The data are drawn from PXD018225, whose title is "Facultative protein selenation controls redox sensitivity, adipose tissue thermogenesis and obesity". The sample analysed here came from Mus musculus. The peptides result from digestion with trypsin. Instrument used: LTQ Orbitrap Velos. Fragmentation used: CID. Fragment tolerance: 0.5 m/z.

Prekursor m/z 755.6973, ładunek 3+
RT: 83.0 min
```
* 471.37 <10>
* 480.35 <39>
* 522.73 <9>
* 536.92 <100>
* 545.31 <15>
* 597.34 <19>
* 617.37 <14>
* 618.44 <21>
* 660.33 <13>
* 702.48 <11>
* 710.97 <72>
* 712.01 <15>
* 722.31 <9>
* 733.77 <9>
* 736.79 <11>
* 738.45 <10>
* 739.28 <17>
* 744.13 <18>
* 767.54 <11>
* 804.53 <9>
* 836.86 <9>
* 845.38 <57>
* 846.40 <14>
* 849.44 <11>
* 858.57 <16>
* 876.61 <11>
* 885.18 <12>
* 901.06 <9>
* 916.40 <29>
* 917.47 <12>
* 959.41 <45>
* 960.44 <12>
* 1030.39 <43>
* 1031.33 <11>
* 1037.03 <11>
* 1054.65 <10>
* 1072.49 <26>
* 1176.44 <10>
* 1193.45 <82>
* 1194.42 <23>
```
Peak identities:
* 480.35 = b7^2
* 536.92 = b8^2
* 545.31 = b3
* 597.34 = y8^2
* 617.37 = y4
* 618.44 = b9^2
* 660.33 = b4
* 710.97 = y10^2 or b11^2
* 845.38 = y5 or b6
* 916.40 = y6
* 959.41 = b7
* 960.44 = b7 M+1
* 1030.39 = y7
* 1031.33 = y7 M+1
* 1037.03 = b15-H2O^2
* 1072.49 = b8
* 1176.44 = y8-NH3
* 1193.45 = y8
* 1194.42 = y8 M+1
Peptide candidates:
1) [TMT6plex]-MALDGQNIYNAC[Nethylmaleimide]C[Nethylmaleimide]TLR	99%
PTMs: a TMT 6/10/11-plex tag on the N-terminus, N-ethylmaleimide on C12 and N-ethylmaleimide on C13
Elemental formula: C93[13C]4H154N25[15N]O30S3
Precursor mass error: +4.8 ppm
Share of listed intensity explained: 72%
Source protein: Polypyrimidine tract-binding protein 3 (Ptbp3, Q8BHD7)
Species: Mus musculus